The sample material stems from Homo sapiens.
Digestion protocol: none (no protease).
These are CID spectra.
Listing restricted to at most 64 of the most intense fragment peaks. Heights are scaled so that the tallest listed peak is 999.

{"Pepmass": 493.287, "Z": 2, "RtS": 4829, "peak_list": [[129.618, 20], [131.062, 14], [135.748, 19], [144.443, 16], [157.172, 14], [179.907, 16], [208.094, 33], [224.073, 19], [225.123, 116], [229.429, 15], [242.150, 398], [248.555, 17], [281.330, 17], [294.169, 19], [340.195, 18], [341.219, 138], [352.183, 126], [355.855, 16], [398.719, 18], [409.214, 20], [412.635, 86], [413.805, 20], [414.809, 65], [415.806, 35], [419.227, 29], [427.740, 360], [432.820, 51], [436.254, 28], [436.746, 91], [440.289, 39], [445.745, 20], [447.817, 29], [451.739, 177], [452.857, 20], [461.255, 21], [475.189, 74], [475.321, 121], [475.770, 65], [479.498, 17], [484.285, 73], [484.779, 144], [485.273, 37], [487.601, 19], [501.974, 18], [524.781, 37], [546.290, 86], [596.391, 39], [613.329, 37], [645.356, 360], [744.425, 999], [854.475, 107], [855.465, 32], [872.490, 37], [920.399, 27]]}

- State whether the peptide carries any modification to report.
  Modifications to report: none.

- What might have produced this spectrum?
  IQVVREEL (very strong)

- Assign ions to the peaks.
  225.123: b_2-17; 242.150: b_2; 341.219: b_3; 419.227: b_7-17^2; 427.740: b_7^2; 436.746: y_7^2; 440.289: b_4; 484.285: prec-18^2; 484.779: prec-17^2; 546.290: y_4; 596.391: b_5; 645.356: y_5; 744.425: y_6; 854.475: b_7; 855.465: y_7-17; 872.490: y_7

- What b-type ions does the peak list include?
  b2, b3, b4, b5 and b7.

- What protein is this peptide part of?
  Signal recognition particle subunit SRP68 (SRP68, Q9UHB9), residues 348 to 355.